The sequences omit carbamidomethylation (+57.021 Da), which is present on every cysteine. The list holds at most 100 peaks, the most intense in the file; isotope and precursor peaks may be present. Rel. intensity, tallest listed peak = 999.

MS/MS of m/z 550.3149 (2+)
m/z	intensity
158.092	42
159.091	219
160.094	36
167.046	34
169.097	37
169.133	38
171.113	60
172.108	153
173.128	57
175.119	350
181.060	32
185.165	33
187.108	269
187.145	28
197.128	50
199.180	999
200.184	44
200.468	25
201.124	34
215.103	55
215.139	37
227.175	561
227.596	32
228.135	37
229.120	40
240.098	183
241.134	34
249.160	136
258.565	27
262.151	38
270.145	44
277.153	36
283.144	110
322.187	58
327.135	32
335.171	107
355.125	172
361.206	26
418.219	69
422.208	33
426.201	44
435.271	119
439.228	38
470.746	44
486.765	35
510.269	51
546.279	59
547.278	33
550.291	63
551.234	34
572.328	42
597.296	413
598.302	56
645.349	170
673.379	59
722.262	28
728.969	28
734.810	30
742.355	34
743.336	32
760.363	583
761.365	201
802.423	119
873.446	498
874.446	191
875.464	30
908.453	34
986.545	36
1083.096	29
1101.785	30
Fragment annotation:
mz,ion
439.228,y3 +SYR[+14.0157]
510.269,y4 +A
597.296,y5 +S
760.363,y6 +Y
873.446,y7 +I
986.545,y8 +L
227.175,b2 +LL
172.108,y1-NH3
335.171,y2-NH3
422.208,y3-NH3
742.355,y6-H2O
743.336,y6-NH3
199.180,a2
249.160,internal IY-CO
277.153,internal IY
200.184,a2 M+1
598.302,y5 M+1
761.365,y6 M+1
874.446,y7 M+1
Candidate peptides:
#1 LLIYSASYR[+14.0157]	more likely than not
Neutral mass: 1098.615 Da

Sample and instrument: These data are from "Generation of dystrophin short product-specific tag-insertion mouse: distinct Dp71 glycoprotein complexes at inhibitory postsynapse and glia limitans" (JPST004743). Organism: Mus musculus. The study built a mouse with a hemagglutinin (HA) tag inserted specifically into the short dystrophin product Dp71, to follow native Dp71 expression in the brain. Anti-HA pull-downs were used to find Dp71 binding partners in synaptic and glial complexes. The one run deposited comes from the tag-insertion (transgenic) mouse. The digest was prepared with trypsin. Fragmentation by HCD; spectra measured on Q Exactive.